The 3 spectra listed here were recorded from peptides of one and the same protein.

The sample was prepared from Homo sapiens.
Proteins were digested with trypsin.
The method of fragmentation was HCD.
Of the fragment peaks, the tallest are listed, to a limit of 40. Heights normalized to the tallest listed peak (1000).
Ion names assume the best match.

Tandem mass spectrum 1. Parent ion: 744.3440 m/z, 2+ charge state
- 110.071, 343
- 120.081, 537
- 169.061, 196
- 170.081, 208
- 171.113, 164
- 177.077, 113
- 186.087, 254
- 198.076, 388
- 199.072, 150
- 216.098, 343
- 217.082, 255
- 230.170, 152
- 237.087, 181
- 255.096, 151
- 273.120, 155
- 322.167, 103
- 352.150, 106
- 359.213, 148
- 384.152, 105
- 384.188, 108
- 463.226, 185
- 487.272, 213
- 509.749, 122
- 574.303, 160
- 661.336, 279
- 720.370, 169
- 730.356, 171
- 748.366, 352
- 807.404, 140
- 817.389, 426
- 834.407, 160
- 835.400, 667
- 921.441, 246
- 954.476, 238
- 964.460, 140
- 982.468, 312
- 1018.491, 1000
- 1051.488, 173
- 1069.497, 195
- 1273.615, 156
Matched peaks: b1 = 359.213; b2 = 487.272; b3 = 574.303; b4 = 661.336; b5 = 748.366; b6 = 835.400; b7 = 982.468; b8 = 1069.497; y2-H2O = 216.098; y2-NH3 = 217.082; y3-H2O = 273.120; b5-H2O = 730.356; b6-H2O = 817.389; b7-H2O = 964.460; b8-H2O = 1051.488; a5 = 720.370; a6 = 807.404; a7 = 954.476; QG internal = 186.087; imm. F = 120.081; cleaved tag = 230.170
Top candidate: [+229.1629]-EQSSSSFSQGQS, probability 0.99

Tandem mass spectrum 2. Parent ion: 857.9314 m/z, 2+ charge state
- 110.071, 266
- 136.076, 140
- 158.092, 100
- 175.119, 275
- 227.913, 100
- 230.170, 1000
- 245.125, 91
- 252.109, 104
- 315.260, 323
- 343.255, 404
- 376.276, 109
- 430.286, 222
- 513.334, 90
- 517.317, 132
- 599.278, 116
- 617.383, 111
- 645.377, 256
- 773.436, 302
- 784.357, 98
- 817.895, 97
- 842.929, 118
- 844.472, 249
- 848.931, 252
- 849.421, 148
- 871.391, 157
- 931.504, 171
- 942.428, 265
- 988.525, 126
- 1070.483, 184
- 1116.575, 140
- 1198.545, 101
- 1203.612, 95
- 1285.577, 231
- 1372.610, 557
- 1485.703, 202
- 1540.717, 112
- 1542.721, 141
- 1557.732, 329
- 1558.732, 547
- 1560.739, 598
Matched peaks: y1 = 175.119; y5 = 599.278; y7 = 784.357; y8 = 871.391; y9 = 942.428; y10 = 1070.483; y11 = 1198.545; y12 = 1285.577; y13 = 1372.610; b1 = 343.255; b2 = 430.286; b3 = 517.317; b4 = 645.377; b5 = 773.436; b6 = 844.472; b7 = 931.504; b8 = 988.525; b9 = 1116.575; b10 = 1203.612; y1-NH3 = 158.092; y2-NH3 = 245.125; a1 = 315.260; a4 = 617.383; precursor-H2O^2+ = 848.931; precursor-NH3^2+ = 849.421; imm. Y = 136.076; cleaved tag = 230.170
Top candidate: [+229.1629]-LSSQQASGQSYSSR, probability 0.99

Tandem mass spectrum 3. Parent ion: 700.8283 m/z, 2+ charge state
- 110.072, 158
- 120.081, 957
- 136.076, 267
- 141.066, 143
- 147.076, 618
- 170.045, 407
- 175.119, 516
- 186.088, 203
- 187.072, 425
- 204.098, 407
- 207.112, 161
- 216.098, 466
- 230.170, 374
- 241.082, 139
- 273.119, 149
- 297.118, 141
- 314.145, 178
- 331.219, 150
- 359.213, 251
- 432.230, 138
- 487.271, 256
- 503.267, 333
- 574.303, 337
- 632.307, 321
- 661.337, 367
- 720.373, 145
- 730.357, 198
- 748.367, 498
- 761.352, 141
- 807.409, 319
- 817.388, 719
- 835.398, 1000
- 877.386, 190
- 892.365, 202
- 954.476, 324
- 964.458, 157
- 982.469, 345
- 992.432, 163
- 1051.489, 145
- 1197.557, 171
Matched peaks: y1 = 147.076; y2 = 204.098; b1 = 359.213; b2 = 487.271; b3 = 574.303; b4 = 661.337; b5 = 748.367; b6 = 835.398; b7 = 982.469; b9 = 1197.557; y2-H2O = 186.088; y2-NH3 = 187.072; y3-H2O = 314.145; b5-H2O = 730.357; b6-H2O = 817.388; b7-H2O = 964.458; b8-H2O = 1051.489; a1 = 331.219; a5 = 720.373; a6 = 807.409; a7 = 954.476; QS internal = 216.098; SQG internal = 273.119; imm. F = 120.081; cleaved tag = 230.170
Top candidate: [+229.1629]-EQSSSSFSQGQ, probability 0.99

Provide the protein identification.
Keratin, type I cytoskeletal 16 (KRT16, P08779).

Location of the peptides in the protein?
LSSQQASGQSYSSR (428-441), EQSSSSFSQGQ (461-471), EQSSSSFSQGQS (461-472).

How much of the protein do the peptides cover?
They account for 26 of the protein's 473 residues (5%).